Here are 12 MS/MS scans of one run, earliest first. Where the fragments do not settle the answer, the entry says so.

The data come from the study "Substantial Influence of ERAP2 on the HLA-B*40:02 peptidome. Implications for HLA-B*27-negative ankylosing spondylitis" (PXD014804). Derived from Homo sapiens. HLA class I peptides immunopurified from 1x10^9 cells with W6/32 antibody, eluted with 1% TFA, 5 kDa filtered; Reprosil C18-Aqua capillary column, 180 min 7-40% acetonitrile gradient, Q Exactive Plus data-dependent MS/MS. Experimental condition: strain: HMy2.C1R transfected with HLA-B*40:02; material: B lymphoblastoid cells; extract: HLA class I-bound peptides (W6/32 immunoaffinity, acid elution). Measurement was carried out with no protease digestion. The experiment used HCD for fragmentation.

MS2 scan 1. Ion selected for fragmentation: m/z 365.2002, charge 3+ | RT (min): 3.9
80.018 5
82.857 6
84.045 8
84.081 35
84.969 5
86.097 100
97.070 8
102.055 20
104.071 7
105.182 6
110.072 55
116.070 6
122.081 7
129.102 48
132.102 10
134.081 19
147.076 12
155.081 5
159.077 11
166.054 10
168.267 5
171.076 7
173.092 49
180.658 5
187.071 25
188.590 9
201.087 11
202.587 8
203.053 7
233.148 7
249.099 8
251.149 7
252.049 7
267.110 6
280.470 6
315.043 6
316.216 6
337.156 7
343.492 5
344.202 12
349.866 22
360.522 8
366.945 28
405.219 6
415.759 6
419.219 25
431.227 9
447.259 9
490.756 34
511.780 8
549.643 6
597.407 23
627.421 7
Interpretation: unassigned
Measured neutral mass: 1092.579 Da

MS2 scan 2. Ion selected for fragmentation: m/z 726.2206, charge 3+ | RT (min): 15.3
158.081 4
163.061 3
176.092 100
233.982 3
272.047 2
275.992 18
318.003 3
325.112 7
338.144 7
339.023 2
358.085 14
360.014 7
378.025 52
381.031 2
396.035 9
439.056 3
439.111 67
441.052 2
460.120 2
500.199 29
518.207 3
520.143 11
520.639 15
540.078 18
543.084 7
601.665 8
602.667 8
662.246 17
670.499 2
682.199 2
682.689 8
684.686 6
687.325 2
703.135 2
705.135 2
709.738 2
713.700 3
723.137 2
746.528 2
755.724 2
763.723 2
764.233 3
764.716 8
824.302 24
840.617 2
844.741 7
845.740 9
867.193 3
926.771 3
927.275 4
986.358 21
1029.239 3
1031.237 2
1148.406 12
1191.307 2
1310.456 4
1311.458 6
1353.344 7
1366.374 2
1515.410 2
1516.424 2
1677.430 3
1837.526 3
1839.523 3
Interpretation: unidentified
Measured neutral mass: 2175.640 Da

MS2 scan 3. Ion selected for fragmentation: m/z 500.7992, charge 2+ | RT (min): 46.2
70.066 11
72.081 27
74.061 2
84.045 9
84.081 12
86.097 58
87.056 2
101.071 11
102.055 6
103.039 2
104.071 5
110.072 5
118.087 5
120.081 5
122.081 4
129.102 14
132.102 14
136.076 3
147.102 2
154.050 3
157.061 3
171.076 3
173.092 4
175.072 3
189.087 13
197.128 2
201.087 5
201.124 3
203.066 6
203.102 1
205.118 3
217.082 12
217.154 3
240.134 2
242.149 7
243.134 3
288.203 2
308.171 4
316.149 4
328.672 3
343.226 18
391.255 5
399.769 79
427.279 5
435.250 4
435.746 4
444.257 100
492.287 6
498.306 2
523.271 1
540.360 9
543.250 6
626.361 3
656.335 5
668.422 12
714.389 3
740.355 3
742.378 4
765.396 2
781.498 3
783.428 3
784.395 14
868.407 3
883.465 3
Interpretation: no reliable match
Measured neutral mass: 999.584 Da

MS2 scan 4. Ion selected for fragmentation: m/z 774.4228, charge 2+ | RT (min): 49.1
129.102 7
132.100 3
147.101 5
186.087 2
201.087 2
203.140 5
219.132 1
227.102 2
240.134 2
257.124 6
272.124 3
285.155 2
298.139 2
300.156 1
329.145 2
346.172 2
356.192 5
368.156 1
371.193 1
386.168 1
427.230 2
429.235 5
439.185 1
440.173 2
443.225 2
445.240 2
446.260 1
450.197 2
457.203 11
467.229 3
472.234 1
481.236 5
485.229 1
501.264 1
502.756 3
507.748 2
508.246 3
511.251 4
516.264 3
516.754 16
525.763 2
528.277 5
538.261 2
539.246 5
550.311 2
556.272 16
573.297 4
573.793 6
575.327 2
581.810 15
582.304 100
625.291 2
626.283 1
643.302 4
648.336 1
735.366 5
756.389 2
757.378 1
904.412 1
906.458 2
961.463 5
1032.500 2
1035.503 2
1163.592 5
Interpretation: no confident match
Measured neutral mass: 1546.831 Da

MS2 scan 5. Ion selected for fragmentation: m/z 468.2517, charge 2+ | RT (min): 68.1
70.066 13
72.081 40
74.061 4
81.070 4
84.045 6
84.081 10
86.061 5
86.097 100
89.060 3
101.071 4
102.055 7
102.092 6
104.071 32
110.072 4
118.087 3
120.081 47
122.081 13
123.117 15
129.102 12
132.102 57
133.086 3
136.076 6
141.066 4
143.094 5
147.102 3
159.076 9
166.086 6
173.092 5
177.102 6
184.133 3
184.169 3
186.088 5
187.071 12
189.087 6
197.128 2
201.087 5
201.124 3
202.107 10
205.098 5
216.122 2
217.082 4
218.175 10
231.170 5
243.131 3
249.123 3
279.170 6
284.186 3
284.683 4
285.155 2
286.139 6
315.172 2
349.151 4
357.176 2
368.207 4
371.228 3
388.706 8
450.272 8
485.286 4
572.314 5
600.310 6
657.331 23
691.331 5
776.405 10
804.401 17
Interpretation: GERGSIGFL (weak)
Measured neutral mass: 934.489 Da
Peak annotations:
m/z 132.102: y1
m/z 279.170: y2
m/z 187.071: b2
m/z 600.310: b6
m/z 657.331: b7
m/z 804.401: b8
m/z 159.076: a2
m/z 572.314: a6
m/z 776.405: a8
m/z 177.102: int. GF-CO
m/z 201.124: int. SI
m/z 205.098: int. GF
m/z 84.045: immonium E-H2O
m/z 86.097: immonium L/I
m/z 102.055: immonium E
m/z 120.081: immonium F

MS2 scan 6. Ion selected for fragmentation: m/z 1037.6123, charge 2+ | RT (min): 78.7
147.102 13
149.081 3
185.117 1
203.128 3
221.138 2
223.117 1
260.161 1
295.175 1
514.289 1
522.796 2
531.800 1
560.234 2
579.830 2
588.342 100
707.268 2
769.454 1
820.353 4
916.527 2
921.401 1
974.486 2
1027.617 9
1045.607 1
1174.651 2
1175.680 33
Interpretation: not identified
Measured neutral mass: 2073.210 Da

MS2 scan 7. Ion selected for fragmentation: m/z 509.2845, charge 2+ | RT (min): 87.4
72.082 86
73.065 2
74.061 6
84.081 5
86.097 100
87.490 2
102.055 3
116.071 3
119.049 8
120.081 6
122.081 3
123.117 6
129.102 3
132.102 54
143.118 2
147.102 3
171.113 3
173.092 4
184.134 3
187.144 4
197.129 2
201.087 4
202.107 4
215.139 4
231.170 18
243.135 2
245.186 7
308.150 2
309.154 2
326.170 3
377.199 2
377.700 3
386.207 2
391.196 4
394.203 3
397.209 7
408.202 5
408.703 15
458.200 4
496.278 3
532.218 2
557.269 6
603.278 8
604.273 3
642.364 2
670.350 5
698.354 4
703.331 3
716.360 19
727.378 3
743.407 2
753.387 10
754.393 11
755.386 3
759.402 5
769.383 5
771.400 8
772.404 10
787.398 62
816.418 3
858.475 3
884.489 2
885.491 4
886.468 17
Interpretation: KDFPDLAVL (strong)
PTMs: none; Calculated mass: 1016.5542 Da; Mass error: +0.2 ppm; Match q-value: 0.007; Source protein: ADP-ribosylation factor-binding protein GGA2 (GGA2, Q9UJY4); Measured neutral mass: 1016.554 Da; Residues the ladder does not order: K1-F3, P4-D5
Peak annotations:
m/z 132.102: y1
m/z 231.170: y2
m/z 391.196: b3
m/z 603.278: b5
m/z 716.360: b6
m/z 787.398: b7
m/z 394.203: b7^2
m/z 886.468: b8
m/z 698.354: b6-H2O
m/z 769.383: b7-H2O
m/z 759.402: a7
m/z 858.475: a8
m/z 143.118: int. AV-CO
m/z 171.113: int. AV
m/z 326.170: int. PDL
m/z 397.209: int. PDLA
m/z 496.278: int. PDLAV
m/z 72.082: immonium V
m/z 84.081: immonium K-NH3
m/z 86.097: immonium L/I
m/z 120.081: immonium F

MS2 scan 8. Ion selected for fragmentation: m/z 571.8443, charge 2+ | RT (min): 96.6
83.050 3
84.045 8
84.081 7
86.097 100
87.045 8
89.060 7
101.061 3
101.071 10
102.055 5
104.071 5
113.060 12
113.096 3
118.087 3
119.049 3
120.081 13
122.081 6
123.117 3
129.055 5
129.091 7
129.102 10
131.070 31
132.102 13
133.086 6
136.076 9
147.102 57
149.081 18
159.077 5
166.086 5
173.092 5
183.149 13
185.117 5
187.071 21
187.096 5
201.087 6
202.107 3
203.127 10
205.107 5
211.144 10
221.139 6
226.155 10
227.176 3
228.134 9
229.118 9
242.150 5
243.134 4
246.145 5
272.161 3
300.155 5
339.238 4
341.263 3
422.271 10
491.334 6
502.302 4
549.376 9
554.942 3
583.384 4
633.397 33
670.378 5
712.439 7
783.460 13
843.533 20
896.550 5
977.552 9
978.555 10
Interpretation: GEIPLPKLYI (weak)
Measured neutral mass: 1141.674 Da
Peak annotations:
m/z 132.102: y1
m/z 633.397: y5
m/z 843.533: y7
m/z 422.271: y7^2
m/z 187.071: b2
m/z 300.155: b3
m/z 159.077: a2
m/z 272.161: a3
m/z 339.238: int. LPK
m/z 502.302: int. PKLY
m/z 549.376: int. PLPKL
m/z 712.439: int. PLPKLY
m/z 84.045: immonium E-H2O
m/z 84.081: immonium K-NH3
m/z 86.097: immonium L/I
m/z 102.055: immonium E
m/z 136.076: immonium Y

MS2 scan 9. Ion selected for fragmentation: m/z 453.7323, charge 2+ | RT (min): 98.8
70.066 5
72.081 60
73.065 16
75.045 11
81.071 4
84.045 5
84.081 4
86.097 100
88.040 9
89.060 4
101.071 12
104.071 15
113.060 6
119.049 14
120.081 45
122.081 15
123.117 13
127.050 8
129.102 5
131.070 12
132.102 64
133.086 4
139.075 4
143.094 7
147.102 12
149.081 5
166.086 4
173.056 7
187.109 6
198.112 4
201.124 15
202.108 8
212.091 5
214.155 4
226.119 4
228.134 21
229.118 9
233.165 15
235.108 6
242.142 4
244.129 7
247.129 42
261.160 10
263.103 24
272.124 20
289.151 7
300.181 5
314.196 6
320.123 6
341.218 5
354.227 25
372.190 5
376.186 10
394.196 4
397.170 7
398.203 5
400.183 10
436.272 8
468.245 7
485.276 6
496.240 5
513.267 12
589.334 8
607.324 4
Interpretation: GDVQLFDL (strong)
PTMs: none; Calculated mass: 905.4494 Da; Mass error: +0.7 ppm; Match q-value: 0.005; Source protein: Cytoplasmic dynein 2 intermediate chain 2 (DYNC2I2, Q96EX3); Measured neutral mass: 905.450 Da; Residues the ladder does not order: G1-D2
Peak annotations:
m/z 132.102: y1
m/z 247.129: y2
m/z 394.196: y3
m/z 173.056: b2
m/z 272.124: b3
m/z 400.183: b4
m/z 513.267: b5
m/z 229.118: y2-H2O
m/z 376.186: y3-H2O
m/z 496.240: b5-NH3
m/z 244.129: a3
m/z 372.190: a4
m/z 228.134: int. VQ
m/z 233.165: int. LF-CO
m/z 235.108: int. FD-CO
m/z 261.160: int. LF
m/z 263.103: int. FD
m/z 341.218: int. VQL
m/z 72.081: immonium V
m/z 84.045: immonium Q-NH3
m/z 86.097: immonium L/I
m/z 88.040: immonium D
m/z 101.071: immonium Q
m/z 120.081: immonium F

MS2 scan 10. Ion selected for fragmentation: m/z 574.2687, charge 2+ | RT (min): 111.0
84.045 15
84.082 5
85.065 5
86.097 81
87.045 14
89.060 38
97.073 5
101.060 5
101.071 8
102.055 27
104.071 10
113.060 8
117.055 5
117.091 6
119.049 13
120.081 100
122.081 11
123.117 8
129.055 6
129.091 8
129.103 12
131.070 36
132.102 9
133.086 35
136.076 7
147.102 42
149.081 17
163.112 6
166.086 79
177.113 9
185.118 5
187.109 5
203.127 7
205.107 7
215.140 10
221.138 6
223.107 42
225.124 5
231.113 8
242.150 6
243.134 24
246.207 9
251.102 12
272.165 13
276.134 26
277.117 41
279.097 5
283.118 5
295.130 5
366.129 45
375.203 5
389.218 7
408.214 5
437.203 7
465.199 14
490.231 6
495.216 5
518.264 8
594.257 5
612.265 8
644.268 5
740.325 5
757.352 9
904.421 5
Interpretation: SYDVFQLEF (very strong)
PTMs: none; Calculated mass: 1146.5233 Da; Mass error: -0.4 ppm; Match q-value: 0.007; Source protein: Fascin (FSCN1, Q16658); Measured neutral mass: 1146.523 Da; Residues the ladder does not order: S1-Y2
Peak annotations:
m/z 166.086: y1
m/z 295.130: y2
m/z 408.214: y3
m/z 251.102: b2
m/z 366.129: b3
m/z 465.199: b4
m/z 612.265: b5
m/z 740.325: b6
m/z 277.117: y2-H2O
m/z 518.264: y4-H2O
m/z 594.257: b5-H2O
m/z 223.107: a2
m/z 437.203: a4
m/z 215.140: int. LE-CO
m/z 225.124: int. LE-H2O
m/z 242.150: int. QL
m/z 243.134: int. LE
m/z 276.134: int. FQ
m/z 279.097: int. YD
m/z 375.203: int. VFQ
m/z 389.218: int. FQL
m/z 490.231: int. DVFQ
m/z 84.045: immonium E-H2O
m/z 86.097: immonium L/I
m/z 101.071: immonium Q
m/z 102.055: immonium E
m/z 120.081: immonium F
m/z 136.076: immonium Y

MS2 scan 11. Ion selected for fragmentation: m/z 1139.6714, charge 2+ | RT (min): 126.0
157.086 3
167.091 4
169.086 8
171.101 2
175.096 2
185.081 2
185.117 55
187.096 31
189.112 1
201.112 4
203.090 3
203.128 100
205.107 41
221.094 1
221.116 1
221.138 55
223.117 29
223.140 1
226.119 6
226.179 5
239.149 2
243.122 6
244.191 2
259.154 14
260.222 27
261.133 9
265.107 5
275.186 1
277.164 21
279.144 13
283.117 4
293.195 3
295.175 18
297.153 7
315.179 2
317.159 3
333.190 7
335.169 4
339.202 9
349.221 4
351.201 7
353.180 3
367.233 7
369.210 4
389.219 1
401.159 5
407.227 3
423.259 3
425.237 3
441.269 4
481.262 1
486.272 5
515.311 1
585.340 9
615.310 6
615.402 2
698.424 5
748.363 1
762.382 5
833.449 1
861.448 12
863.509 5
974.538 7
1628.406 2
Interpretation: unidentified
Measured neutral mass: 2277.328 Da

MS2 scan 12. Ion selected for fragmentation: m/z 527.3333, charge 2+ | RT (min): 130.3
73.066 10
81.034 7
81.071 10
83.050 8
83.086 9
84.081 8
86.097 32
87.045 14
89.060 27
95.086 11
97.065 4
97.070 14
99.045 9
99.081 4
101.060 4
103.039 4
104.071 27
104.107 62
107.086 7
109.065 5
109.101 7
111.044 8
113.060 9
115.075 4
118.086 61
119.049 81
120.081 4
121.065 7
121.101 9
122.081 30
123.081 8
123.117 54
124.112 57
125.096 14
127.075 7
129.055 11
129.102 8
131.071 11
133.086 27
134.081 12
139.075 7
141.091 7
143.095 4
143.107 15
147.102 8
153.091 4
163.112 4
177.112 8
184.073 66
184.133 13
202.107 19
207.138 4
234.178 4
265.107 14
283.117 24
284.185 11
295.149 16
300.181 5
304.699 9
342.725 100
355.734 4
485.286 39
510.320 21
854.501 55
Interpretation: no confident match
Measured neutral mass: 1052.652 Da